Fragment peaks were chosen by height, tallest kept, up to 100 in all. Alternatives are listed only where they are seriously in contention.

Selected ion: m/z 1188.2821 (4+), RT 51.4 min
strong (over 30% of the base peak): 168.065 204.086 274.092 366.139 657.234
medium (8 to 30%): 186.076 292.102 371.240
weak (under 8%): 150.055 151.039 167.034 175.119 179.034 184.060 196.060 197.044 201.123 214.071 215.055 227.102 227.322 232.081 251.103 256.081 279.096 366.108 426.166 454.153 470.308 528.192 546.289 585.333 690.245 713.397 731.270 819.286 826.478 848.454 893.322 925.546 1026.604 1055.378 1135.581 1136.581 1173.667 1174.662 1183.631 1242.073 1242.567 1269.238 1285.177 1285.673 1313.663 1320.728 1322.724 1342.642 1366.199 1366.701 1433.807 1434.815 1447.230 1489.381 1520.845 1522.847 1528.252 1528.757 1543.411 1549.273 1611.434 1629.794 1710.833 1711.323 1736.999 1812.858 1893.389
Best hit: VSNQTLSLFFTVLQDVPVR plus an N-glycan near 2587 Da; its composition is open (0.90)
Precursor neutral mass: 4749.099 Da
What each peak is:
- 175.119: y1
- 371.240: y3
- 470.308: y4
- 585.333: y5
- 713.397: y6
- 826.478: y7
- 925.546: y8
- 1026.604: y9
- 1173.667: y10
- 1320.728: y11
- 1433.807: y12
- 1520.845: y13
- 168.065: HexNAc-2H2O oxonium
- 186.076: HexNAc-H2O oxonium
- 204.086: HexNAc oxonium
- 274.092: NeuAc-H2O oxonium
- 292.102: NeuAc oxonium
- 366.139: HexHexNAc oxonium
- 528.192: Hex2HexNAc oxonium
- 657.234: HexHexNAcNeuAc oxonium
- 1183.631: Y1^2
- 1285.177: Y2^2
- 1366.199: Y3^2
- 1447.230: Y4^2
- 1528.252: Y5^2
- 201.123: internal-LS
- 1174.662: y10 M+1
- 1285.673: Y2^2 M+1
- 1366.701: Y3^2 M+1
- 1434.815: y12 M+1
- 1528.757: Y5^2 M+1

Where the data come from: Recorded for this sample: material: plasma. For digestion, trypsin was used. Fragmentation was carried out by HCD.